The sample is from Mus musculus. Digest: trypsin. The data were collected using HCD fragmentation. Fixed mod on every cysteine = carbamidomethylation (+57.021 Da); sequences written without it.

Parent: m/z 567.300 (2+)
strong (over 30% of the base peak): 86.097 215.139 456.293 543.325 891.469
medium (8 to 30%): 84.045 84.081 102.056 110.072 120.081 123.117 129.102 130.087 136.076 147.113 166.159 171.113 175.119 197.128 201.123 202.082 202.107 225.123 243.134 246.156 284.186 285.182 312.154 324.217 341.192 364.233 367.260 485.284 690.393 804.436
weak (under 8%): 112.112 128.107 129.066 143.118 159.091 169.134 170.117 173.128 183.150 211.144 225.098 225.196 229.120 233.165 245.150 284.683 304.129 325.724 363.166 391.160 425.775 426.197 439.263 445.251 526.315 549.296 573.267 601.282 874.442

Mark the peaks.
84.05 = Imm-E-H2O, 86.10 = Imm-L/I, 102.06 = a1, 120.08 = Imm-F, 173.13 = internal-IS-CO, 175.12 = y1, 183.15 = internal-PI-CO, 201.12 = internal-IS, 202.08 = internal-SN, 211.14 = internal-PI, 215.14 = a2, 225.12 = b2-H2O, 243.13 = b2, 246.16 = y2, 312.15 = b3-H2O, 426.20 = b4-H2O, 439.26 = y4-NH3, 456.29 = y4, 543.33 = y5, 573.27 = b5-H2O, 690.39 = y6, 804.44 = y7, 874.44 = y8-NH3, 891.47 = y8

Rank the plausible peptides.
#1 EISNFSPIAR, firm, 99%

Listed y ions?
y1, y2, y4, y5, y6, y7 and y8.

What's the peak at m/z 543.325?
Ion: y5. m/z: 543.325. Corresponds to the last 5 residues (SPIAR), charge 1+.